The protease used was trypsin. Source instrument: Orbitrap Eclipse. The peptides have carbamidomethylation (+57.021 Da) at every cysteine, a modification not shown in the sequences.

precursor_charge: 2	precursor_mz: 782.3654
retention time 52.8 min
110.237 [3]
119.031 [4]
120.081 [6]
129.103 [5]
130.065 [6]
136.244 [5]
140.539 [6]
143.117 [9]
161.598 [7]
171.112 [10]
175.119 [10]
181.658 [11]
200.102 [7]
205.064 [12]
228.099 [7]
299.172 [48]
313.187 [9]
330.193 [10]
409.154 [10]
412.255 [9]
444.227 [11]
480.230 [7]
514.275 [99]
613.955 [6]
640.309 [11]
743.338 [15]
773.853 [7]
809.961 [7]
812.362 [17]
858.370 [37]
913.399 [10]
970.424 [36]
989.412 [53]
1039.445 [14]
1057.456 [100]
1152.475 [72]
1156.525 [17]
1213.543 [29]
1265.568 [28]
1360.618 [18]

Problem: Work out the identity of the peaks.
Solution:
175.119: y1
514.275: y4
743.338: y6
858.370: y7
989.412: y8
1152.475: y9
1265.568: y10
171.112: b2
299.172: b3
412.255: b4
143.117: a2
773.853: precursor-17^2+
200.102: int. AQ
313.187: int. AQL

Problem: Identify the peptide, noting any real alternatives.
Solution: {"VAQLYMDNDPQNR": "99%"}

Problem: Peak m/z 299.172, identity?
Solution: The ion observed at m/z 299.172 is b3. It represents the first 3 residues (VAQ), charge 1+.

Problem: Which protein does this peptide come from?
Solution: ESX conserved component EccC2. ESX-2 type VII secretion system protein. Possible membrane protein (eccC2, O05450), residues 1346 to 1358.

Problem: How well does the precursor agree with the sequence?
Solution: The error is +1.0 ppm relative to the theoretical m/z of 782.3646.

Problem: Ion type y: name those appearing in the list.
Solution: y1, y4, y6, y7, y8, y9 and y10.